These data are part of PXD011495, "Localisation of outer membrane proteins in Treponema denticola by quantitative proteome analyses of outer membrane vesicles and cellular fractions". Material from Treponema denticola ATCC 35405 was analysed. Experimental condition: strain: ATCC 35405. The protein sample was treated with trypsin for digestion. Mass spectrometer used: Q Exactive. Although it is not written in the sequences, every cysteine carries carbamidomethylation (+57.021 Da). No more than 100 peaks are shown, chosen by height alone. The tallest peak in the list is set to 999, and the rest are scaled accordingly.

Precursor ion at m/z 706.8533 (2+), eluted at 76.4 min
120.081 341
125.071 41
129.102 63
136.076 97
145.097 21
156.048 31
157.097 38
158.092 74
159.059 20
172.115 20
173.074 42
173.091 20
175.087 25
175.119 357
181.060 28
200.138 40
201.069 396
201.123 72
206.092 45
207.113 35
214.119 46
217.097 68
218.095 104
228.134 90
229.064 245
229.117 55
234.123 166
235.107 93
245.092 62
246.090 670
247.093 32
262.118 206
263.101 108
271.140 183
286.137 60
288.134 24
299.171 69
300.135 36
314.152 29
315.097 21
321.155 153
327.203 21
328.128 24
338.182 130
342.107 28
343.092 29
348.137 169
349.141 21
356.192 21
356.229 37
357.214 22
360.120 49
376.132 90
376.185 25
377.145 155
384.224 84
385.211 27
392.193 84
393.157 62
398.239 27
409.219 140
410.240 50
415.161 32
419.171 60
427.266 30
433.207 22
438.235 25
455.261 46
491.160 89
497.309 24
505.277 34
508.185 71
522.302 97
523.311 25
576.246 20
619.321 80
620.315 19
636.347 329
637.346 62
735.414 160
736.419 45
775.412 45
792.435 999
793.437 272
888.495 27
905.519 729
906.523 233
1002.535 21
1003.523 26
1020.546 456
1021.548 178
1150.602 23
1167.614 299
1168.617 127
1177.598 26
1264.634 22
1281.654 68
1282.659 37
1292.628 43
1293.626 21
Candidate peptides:
1. MNFDLGVNLAYR [99%]
Modifications: none
Elemental formula: C63H97N17O18S
Calculated monoisotopic mass: 1411.6918 Da
Explained intensity: 83%
Bond coverage: 11 of 11
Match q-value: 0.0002
From protein: Major outer sheath protein (TDE_0405, F7IWF6)
Position in protein: 77-88
Measured neutral mass: 1411.692 Da
Ion assignments: 120.08 -> imm(F), 129.10 -> int GV-28, 136.08 -> imm(Y), 157.10 -> int GV, 158.09 -> y1-17, 175.12 -> y1, 200.14 -> int NL-28, 201.12 -> int DL-28, 207.11 -> int AY-28, 214.12 -> int VN, 218.10 -> a2, 228.13 -> int NL, 229.06 -> b2-17, 229.12 -> int DL, 234.12 -> int NF-28, 235.11 -> int AY, 246.09 -> b2, 247.09 -> b2+i, 262.12 -> int NF, 263.10 -> int FD, 271.14 -> int GVN, 286.14 -> int DLG, 299.17 -> int NLA, 321.16 -> y2-17, 327.20 -> int VNL, 338.18 -> y2, 376.13 -> b3-17, 376.19 -> int FDL, 377.15 -> int NFD, 384.22 -> int LGVN, 385.21 -> int DLGV, 392.19 -> y3-17, 393.16 -> b3, 398.24 -> int VNLA, 409.22 -> y3, 433.21 -> int FDLG, 491.16 -> b4-17, 505.28 -> y4-17, 508.19 -> b4, 522.30 -> y4, 619.32 -> y5-17, 636.35 -> y5, 637.35 -> y5+i, 735.41 -> y6, 736.42 -> y6+i, 775.41 -> y7-17, 792.44 -> y7, 793.44 -> y7+i, 888.50 -> y8-17, 905.52 -> y8, 906.52 -> y8+i, 1002.54 -> y9-18, 1003.52 -> y9-17, 1020.55 -> y9, 1021.55 -> y9+i, 1167.61 -> y10, 1168.62 -> y10+i, 1264.63 -> y11-17, 1281.65 -> y11, 1282.66 -> y11+i